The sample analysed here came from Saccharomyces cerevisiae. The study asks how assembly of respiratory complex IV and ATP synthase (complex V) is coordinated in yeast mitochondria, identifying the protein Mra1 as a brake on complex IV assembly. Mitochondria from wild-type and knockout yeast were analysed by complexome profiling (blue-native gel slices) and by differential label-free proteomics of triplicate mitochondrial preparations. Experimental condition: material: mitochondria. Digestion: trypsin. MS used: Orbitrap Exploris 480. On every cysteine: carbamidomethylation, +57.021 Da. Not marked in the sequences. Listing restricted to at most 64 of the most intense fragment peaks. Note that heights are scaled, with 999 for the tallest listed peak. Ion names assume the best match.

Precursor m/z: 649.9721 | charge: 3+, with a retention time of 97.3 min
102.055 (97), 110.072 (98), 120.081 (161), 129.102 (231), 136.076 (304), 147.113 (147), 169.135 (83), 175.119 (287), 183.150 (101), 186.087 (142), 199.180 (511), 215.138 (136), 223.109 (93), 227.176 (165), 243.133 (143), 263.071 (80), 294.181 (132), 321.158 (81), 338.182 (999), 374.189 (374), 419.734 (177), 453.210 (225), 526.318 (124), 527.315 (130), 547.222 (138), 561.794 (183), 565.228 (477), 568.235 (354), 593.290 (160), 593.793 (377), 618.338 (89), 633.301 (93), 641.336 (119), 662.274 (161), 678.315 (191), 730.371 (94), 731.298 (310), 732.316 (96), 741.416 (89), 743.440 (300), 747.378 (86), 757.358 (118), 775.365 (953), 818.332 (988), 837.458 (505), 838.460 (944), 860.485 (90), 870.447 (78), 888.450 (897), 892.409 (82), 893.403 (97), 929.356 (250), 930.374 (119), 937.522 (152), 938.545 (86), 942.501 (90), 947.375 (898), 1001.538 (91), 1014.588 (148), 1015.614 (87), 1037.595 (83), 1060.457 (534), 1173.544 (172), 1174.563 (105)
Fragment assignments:
mz,ion
175.119,y1 +R
338.182,y2 +Y
453.210,y3 +D
568.235,y4 +D
731.298,y5 +Y
818.332,y6 +S
947.375,y7 +E
1060.457,y8 +I
1173.544,y9 +I
565.228,b5
775.365,b7 +PI
888.450,b8 +I
1001.538,b9 +I
321.158,y2-17
929.356,y7-18
547.222,b5-18
757.358,b7-18
870.447,b8-18
199.180,int(II-28)
215.138,int(IE-28)
227.176,int(II)
243.133,int(IE)
102.055,E immonium
136.076,Y immonium
Best hit: GTM[Dioxidation]KDPIIIESYDDYR (prob. 85%)
Intensity explained: 58% | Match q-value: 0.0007 | Organism: Saccharomyces cerevisiae | Precursor neutral mass: 1946.894 Da | Stretches of unproven order: G1-D5, P6-I7